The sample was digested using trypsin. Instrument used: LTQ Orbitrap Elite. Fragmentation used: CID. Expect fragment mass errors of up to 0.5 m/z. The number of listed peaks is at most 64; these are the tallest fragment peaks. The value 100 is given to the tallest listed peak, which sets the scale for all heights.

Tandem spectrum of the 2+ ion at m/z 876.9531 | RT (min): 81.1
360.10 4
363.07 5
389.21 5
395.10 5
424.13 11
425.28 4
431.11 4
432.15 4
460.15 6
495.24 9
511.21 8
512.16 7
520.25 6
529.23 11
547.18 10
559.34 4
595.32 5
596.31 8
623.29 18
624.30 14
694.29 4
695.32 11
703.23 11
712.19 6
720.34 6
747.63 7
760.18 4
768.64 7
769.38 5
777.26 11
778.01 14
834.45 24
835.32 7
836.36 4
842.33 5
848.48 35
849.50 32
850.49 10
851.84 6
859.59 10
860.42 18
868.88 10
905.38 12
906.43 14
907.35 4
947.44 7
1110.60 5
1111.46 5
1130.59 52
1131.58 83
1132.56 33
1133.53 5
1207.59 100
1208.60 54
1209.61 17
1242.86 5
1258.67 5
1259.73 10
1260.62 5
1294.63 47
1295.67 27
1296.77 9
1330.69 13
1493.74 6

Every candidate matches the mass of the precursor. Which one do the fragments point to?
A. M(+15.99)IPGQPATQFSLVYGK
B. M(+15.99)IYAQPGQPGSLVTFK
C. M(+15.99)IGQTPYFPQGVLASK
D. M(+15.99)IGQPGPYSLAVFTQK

M(+15.99)IYAQPGQPGSLVTFK, listed as B. b and y ions matched in the spectrum: 0 for A, 12 for B, 1 for C and 4 for D.

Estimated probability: 0.99
Peak labels:
395.10 y_3
694.29 y_6
848.48 y_8
1130.59 y_11
1258.67 y_12
424.13 b_3
495.24 b_4
623.29 b_5
720.34 b_6
777.26 b_7
905.38 b_8
703.23 b_6-17
760.18 b_7-17
595.32 a_5
1330.69 a_13
868.88 parent-17^2
425.28 b_3 13C